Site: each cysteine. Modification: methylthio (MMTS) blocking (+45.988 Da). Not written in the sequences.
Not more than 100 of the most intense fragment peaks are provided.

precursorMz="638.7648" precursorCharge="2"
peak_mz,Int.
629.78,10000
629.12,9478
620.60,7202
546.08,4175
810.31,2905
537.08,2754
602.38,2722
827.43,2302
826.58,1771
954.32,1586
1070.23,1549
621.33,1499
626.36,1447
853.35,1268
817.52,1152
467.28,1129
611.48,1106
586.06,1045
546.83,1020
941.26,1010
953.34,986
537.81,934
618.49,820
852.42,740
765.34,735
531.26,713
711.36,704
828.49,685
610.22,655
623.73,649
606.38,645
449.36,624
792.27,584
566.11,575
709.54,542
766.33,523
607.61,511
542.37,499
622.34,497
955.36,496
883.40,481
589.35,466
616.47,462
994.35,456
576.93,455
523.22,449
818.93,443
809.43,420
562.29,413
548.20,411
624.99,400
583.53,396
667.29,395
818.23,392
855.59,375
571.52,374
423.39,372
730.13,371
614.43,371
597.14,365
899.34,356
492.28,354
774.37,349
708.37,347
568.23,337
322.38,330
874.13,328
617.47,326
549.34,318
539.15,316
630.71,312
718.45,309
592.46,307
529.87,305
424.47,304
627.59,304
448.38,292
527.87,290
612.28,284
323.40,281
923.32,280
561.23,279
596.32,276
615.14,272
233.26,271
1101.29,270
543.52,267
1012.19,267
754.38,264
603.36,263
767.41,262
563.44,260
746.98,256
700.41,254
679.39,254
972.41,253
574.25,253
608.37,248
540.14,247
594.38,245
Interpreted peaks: 467.28 y(4); 523.22 b(4); 548.20 y(5)-H2O; 566.11 y(5); 610.22 b(5); 629.78 precursor-H2O++; 667.29 y(6); 711.36 b(6); 792.27 b(7)-H2O; 810.31 b(7); 883.40 y(8); 923.32 b(8)-H2O; 941.26 b(8); 994.35 y(9)-H2O; 1070.23 b(9)
Best hit: YTEESTVMETS (99%)
Modifications: none | Elemental formula: C52H81N11O24S | Precursor error: -2.0 ppm | Explained intensity: 24% | From protein: KOW domain-containing protein (BEMITA_LOCUS10069, A0A9P0F6S7) | Position in protein: 140-150 | Species: Bemisia tabaci | Residues whose order the peaks leave open: Y1-E3, T10-S11

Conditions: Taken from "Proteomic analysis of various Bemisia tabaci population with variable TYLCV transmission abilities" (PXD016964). The sample was taken from Bemisia tabaci. Sample conditions: material: whole adult insects; medium: cotton seedlings. Proteins were proteolysed with trypsin. Data acquired on LTQ Orbitrap Velos. Expect fragment mass errors of up to 0.5 m/z.